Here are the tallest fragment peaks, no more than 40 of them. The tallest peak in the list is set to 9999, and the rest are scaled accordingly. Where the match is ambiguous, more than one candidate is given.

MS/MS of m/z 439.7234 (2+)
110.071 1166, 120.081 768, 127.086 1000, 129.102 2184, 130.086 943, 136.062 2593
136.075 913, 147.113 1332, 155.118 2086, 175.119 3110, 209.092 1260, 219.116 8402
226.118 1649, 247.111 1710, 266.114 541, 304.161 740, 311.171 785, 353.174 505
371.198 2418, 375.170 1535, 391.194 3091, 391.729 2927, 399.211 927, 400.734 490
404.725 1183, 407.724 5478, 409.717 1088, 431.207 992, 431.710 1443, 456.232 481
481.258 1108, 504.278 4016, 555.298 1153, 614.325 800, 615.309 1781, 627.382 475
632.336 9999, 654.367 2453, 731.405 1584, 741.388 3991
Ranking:
1. M(ox)VQLSER	0.99
Mods: oxidation on M1
Formula: C35H63N11O13S
Theoretical neutral mass: 877.4328 Da
Precursor mass error: -0.6 ppm
Share of listed intensity explained: 54%
Bonds covered: 6 of 6
Observed mass: 877.432 Da
Residues the ladder does not order: none
Fragment assignments: 632.336 -> y5+; 219.116 -> a2+; 407.724 -> parent-CH4SO++; 504.278 -> y4+; 175.119 -> y1+; 391.194 -> y3+; 615.309 -> y5-NH3+; 247.111 -> b2+; 731.405 -> y6+; 375.170 -> b3+; 431.207 -> parent-NH3++; 614.325 -> y5-H2O+; 311.171 -> b3-CH4SO+; 304.161 -> y2+

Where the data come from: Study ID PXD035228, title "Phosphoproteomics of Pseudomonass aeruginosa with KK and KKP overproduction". Sample from Pseudomonas aeruginosa PAO1. The sample: strain: PAO1; genotype: overexpression of pfkA-pfkB-pfpC (KKP) from pHERD20T; treatment: L-arabinose induction; medium: LB with ampicillin. The sample was digested using trypsin. The spectra come from Q Exactive HF, and fragmentation was by HCD.